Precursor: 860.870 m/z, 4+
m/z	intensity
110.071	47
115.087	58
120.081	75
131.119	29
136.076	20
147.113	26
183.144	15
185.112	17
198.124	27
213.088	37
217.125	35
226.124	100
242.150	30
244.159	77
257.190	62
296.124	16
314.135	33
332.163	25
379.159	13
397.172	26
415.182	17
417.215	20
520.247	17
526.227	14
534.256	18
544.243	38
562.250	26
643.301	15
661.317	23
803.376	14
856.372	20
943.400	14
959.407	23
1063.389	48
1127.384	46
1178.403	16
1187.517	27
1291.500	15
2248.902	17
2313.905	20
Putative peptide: IQPDTTFVPQPFSPDMFHLDPDMC[Methylthio]DM[Oxidation]EPK (tentative, 50%) or IQPDTTFVPQPFSPDMFHLDPDM[Oxidation]C[Methylthio]DMEPK (speculative, 5%) or something unlisted (tentative, 45%)
Neutral mass: 3439.451 Da
Peaks accounted for (top candidate):
Imm-F 120.081
y9-CH4SO 1063.389
Imm-H 110.071
y9 1127.384
int PFSPD 544.243
int PDT 314.135
b2 242.150
y1 147.113
int PDTTF 562.250
int PFS 332.163
int PDTTFV 661.317
y19 2313.905
precursor-H2O⁴⁺ 856.372
int PDTT 415.182
y4 520.247
int PDT-H2O 296.124
y11-CH4SO 1291.500

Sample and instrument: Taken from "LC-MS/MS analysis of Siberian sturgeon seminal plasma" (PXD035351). This sample is of Acipenser baerii origin. Sample details: material: seminal plasma; treatment: LH-RH injection. The sample was digested using trypsin. What were the spectra measured on? Orbitrap Exploris 480.